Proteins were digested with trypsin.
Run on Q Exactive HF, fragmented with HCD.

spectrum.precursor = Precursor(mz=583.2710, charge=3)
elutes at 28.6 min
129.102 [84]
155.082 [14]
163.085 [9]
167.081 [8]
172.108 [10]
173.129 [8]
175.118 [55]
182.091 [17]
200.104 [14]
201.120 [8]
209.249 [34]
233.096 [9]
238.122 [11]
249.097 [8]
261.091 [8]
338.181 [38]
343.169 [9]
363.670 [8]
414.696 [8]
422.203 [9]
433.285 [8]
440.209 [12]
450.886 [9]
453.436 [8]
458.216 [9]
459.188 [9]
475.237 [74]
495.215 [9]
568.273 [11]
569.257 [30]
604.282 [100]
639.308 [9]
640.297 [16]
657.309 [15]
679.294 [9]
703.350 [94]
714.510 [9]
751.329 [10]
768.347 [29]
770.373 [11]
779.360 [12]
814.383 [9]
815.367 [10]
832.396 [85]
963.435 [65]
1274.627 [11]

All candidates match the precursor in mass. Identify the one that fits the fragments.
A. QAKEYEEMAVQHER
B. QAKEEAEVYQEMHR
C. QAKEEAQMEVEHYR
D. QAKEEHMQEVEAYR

Best fit: C
b and y ions matched to peaks: 2 for A, 3 for B, 10 for C and 3 for D.

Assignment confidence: very high, 99%
Fragment assignments: a2+ 172.108 | y1+ 175.118 | b2-H2O+ 182.091 | b2+ 200.104 | internal ME-CO 233.096 | y3++ 238.122 | internal ME 261.091 | y2+ 338.181 | y5-H2O++ 343.169 | b4-NH3+ 440.209 | y3-NH3+ 458.216 | y3+ 475.237 | internal EVEH 495.215 | b5-H2O+ 568.273 | b5-NH3+ 569.257 | y4+ 604.282 | b6-H2O+ 639.308 | b6-NH3+ 640.297 | b6+ 657.309 | y5+ 703.350 | b7-NH3+ 768.347 | y6-H2O+ 814.383 | y6-NH3+ 815.367 | y6+ 832.396 | y7+ 963.435